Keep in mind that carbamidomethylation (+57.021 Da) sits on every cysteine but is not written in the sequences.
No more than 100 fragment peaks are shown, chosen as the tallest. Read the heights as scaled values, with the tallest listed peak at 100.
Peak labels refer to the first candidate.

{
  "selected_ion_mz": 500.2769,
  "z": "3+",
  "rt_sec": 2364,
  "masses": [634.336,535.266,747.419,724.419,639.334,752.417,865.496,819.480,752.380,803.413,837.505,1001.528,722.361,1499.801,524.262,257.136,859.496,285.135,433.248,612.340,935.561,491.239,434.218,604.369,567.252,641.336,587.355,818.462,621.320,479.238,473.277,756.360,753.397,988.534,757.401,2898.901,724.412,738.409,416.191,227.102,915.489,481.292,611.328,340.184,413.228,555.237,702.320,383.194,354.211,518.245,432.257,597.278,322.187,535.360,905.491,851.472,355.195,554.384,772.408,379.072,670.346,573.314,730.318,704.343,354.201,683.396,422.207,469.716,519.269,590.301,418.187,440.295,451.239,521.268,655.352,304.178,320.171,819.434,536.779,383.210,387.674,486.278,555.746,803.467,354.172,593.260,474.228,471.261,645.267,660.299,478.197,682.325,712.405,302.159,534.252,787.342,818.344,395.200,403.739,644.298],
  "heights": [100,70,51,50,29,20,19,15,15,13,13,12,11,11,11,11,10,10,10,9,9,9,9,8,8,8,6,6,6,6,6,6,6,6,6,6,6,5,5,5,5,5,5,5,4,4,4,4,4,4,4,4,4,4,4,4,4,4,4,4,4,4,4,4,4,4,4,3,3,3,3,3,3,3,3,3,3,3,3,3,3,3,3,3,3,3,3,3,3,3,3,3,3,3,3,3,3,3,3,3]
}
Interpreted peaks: [(434.218, "y_3 +CVR"), (535.266, "y_4 +T"), (634.336, "y_5 +V"), (747.419, "y_6 +L"), (285.135, "b_2 +HF"), (413.228, "b_3 +K"), (639.334, "b_5 +PE"), (320.171, "b_5++"), (752.417, "b_6 +I"), (865.496, "b_7 +L"), (433.248, "b_7++"), (518.245, "y_4-NH3"), (486.278, "y_8-H2O++"), (621.320, "b_5-H2O"), (257.136, "a_2"), (611.328, "a_5"), (724.419, "a_6"), (837.505, "a_7"), (227.102, "PE internal")]
Best match: HFKPEILVTCVR, probability 0.99
Modifications: only the fixed ones | Calculated mass: 1497.8126 Da | Precursor mass error: -2.5 ppm | Matched intensity: 50% | Backbone bonds with an ion: 7 of 11 | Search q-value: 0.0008 | Observed mass: 1497.809 Da

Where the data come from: The sample was sourced from Adineta vaga. Recorded for this sample: material: whole animal soluble protein extract. Cleavage enzyme: trypsin. Data were collected on timsTOF Pro.